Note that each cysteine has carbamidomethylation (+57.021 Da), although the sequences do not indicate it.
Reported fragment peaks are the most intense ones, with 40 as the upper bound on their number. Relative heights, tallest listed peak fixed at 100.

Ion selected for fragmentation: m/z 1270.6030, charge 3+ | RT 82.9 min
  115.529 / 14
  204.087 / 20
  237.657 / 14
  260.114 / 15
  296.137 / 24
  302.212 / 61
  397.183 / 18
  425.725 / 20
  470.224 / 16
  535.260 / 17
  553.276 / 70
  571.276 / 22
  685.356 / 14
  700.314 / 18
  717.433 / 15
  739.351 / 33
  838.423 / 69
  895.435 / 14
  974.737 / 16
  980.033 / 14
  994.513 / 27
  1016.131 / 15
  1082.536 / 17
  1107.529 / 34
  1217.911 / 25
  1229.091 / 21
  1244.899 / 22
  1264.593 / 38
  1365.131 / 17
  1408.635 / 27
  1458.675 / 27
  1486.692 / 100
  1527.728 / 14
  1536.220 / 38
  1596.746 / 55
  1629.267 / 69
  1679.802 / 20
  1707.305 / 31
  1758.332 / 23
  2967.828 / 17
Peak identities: y14 = 1596.75, y25(2+) = 1365.13, y26(2+) = 1408.64, y28(2+) = 1486.69, y29(2+) = 1536.22, y30(2+) = 1629.27, y32(2+) = 1707.31, y34(3+) = 1217.91, b3 = 296.14, b4 = 397.18, b6 = 553.28, b7 = 739.35, b8 = 838.42, b9 = 895.44, b10 = 994.51, b22(2+) = 1107.53, y29-NH3(2+) = 1527.73, b6-H2O = 535.26, precursor-H2O(3+) = 1264.59
Matches:
1. GTHTGVWVGVSGSETSEALSRDPETLVGYSMVGCQR (0.90)
Elemental formula: C160H253N47O57S2; Precursor mass error: +2.3 ppm; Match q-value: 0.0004; Organism: Homo sapiens; Order taken from the database: G1-T2, G5-V6, G12-D22, P23-R36

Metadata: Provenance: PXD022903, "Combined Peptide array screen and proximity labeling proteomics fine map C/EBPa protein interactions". The biological source of the sample is Homo sapiens. Proteins were cut into peptides with trypsin. The technique used to fragment the peptides was HCD.